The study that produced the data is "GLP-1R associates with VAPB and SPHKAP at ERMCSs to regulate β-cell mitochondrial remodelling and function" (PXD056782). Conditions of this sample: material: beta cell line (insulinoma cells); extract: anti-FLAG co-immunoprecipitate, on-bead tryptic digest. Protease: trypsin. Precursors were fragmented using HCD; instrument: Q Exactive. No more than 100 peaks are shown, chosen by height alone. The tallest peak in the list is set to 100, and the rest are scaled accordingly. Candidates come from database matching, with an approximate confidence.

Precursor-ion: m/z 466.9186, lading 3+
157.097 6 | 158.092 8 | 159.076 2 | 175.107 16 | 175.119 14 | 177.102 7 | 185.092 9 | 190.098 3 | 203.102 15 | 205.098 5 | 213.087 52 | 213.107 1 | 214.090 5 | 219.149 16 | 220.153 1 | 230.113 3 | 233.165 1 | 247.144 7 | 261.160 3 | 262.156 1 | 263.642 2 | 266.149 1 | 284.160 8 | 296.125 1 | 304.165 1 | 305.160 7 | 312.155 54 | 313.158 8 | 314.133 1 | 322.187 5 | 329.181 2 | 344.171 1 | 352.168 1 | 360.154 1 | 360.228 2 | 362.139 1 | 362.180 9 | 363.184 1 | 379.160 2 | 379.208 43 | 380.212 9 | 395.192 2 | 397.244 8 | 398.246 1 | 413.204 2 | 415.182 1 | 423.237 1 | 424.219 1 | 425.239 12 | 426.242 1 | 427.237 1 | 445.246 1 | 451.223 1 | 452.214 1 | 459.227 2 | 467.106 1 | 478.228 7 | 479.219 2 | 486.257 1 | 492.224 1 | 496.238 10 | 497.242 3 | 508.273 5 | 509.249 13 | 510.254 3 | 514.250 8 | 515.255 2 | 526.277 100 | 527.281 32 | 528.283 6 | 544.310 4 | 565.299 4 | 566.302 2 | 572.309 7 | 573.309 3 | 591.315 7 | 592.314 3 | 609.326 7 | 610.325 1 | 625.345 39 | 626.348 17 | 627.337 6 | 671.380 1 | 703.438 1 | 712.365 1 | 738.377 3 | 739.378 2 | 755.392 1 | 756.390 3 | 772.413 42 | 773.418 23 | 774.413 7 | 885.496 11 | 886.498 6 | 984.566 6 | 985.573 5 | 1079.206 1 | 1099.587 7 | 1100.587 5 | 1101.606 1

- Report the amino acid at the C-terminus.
  Arginine, symbol R.

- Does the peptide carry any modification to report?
  Modifications to report: none.

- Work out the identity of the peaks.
  y1 175.119
y2 322.187
y3 379.208
y4 526.277
y4++ 263.642
y5 625.345
y6 772.413
y7 885.496
y8 984.566
y9 1099.587
b2 203.102
b4 415.182
b5 514.250
b6 627.337
y1-NH3 158.092
y2-NH3 305.160
y3-NH3 362.180
y4-NH3 509.249
y6-NH3 755.392
b2-H2O 185.092
b5-H2O 496.238
b6-H2O 609.326
b7-H2O 756.390
a2 175.107
a5 486.257
int. FG-CO 177.102
int. FG 205.098
int. PD 213.087
int. FV-CO 219.149
int. IF-CO 233.165
int. FV 247.144
int. IF 261.160
int. TPD-H2O 296.125
int. VFG 304.165
int. PDV 312.155
int. TPD 314.133
int. VIF 360.228
int. TPDV 413.204
int. PDVI 425.239
int. PDVIF 572.309
int. PDVIFV 671.380
int. PD M+1 214.090
int. FV-CO M+1 220.153
int. PDV M+1 313.158
y3-NH3 M+1 363.184
y3 M+1 380.212
int. PDVI M+1 426.242
b5-H2O M+1 497.242
y4-NH3 M+1 510.254
b5 M+1 515.255
y4 M+1 527.281
y4 M+2 528.283
int. PDVIF M+1 573.309
b6-H2O M+1 610.325
y5 M+1 626.348
y6 M+1 773.418
y7 M+1 886.498
y8 M+1 985.573
y9 M+1 1100.587

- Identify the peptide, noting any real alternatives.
  TTPDVIFVFGFR
Match confidence: 99%